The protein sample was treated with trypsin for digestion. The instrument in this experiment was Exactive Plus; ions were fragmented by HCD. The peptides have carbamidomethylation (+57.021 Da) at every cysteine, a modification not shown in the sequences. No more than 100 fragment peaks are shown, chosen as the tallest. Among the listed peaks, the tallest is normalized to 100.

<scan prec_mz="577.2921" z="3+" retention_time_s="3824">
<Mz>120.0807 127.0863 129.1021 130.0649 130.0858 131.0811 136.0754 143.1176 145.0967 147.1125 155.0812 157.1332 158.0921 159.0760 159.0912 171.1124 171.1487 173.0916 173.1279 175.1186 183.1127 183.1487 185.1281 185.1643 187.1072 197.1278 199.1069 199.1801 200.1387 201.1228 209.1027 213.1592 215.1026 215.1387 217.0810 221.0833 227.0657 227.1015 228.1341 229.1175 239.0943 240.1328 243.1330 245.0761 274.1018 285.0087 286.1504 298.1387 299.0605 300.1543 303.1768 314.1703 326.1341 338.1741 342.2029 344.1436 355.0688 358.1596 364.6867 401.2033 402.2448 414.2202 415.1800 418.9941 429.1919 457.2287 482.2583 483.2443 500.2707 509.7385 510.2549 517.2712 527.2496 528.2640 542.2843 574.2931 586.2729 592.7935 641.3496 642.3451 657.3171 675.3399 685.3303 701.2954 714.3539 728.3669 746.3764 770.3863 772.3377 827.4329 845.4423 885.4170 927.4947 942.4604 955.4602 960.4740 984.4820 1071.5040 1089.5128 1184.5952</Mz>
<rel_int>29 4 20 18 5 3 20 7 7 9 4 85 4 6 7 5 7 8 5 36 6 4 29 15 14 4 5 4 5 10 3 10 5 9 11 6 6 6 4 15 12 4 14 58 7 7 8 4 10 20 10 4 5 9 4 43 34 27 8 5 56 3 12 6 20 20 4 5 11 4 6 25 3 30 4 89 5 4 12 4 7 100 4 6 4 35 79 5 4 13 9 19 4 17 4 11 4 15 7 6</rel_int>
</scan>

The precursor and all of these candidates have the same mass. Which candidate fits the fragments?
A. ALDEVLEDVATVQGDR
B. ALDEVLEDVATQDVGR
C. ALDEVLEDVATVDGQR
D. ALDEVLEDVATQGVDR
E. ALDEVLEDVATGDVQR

E. Matching b and y ions: 16 for A, 16 for B, 17 for C, 16 for D and 19 for E.

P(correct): 99%
Interpreted peaks: 175.1186 [y1] | 303.1768 [y2] | 402.2448 [y3] | 517.2712 [y4] | 574.2931 [y5] | 675.3399 [y6] | 338.1741 [y6^2] | 746.3764 [y7] | 845.4423 [y8] | 960.4740 [y9] | 1089.5128 [y10] | 185.1281 [b2] | 300.1543 [b3] | 429.1919 [b4] | 528.2640 [b5] | 641.3496 [b6] | 770.3863 [b7] | 885.4170 [b8] | 984.4820 [b9] | 158.0921 [y1-17] | 286.1504 [y2-17] | 728.3669 [y7-18] | 364.6867 [y7-18^2] | 827.4329 [y8-18] | 414.2202 [y8-18^2] | 942.4604 [y9-18] | 1071.5040 [y10-18] | 1184.5952 [y11-18] | 592.7935 [y11-18^2] | 510.2549 [b5-18] | 157.1332 [a2] | 401.2033 [a4] | 500.2707 [a5] | 131.0811 [TG-28 internal] | 143.1176 [VA-28 internal] | 145.0967 [AT-28 internal] | 155.0812 [AT-18 internal] | 159.0760 [TG internal] | 171.1124 [VA internal] | 173.0916 [AT internal] | 185.1643 [VL-28 internal] | 187.1072 [DV-28 internal] | 200.1387 [VQ-28 internal] | 201.1228 [LD-28 internal] | 213.1592 [VL internal] | 215.1026 [DV internal] | 215.1387 [LE-28 internal] | 217.0810 [DE-28 internal] | 227.0657 [DE-18 internal] | 228.1341 [VQ internal] | 229.1175 [LD internal] | 243.1330 [LE internal] | 245.0761 [DE internal] | 274.1018 [TGD internal] | 326.1341 [DEV-18 internal] | 342.2029 [EVL internal] | 344.1436 [DEV internal] | 358.1596 [LDE internal] | 415.1800 [EDVA internal] | 457.2287 [LDEV internal]